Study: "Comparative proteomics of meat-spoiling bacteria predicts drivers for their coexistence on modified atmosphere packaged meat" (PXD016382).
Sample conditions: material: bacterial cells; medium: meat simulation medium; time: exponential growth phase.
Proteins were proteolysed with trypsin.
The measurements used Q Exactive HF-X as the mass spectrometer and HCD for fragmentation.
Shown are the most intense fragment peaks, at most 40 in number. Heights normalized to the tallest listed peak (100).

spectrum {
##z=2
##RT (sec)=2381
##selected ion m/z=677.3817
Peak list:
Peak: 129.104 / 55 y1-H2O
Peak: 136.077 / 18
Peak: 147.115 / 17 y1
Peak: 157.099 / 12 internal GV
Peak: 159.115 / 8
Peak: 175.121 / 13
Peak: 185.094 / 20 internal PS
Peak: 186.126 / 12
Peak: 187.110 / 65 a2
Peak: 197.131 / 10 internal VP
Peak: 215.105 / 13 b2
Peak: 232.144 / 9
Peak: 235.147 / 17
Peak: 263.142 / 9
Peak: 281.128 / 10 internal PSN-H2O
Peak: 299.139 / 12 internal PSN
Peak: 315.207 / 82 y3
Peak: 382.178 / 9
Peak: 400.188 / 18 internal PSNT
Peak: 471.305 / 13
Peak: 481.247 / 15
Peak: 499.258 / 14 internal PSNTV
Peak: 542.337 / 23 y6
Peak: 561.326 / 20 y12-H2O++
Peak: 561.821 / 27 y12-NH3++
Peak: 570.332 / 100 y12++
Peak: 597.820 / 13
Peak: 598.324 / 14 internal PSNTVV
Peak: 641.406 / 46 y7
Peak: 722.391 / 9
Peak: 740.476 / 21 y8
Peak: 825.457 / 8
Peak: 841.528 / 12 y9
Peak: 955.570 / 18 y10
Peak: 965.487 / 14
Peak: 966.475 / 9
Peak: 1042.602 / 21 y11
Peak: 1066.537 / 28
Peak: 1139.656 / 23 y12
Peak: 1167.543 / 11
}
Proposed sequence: DVPSNTVVAGVPAK (0.99)
Elemental formula: C59H100N16O20 | Precursor mass error: +13.9 ppm | Explained intensity: 75% | Backbone bonds with an ion: 9 of 13 | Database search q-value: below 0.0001 | Protein match: 2,3,4,5-tetrahydropyridine-2,6-dicarboxylate N-acetyltransferase (dapD, A0AB35FXD1) | Protein positions: 200-213 | Neutral mass: 1352.749 Da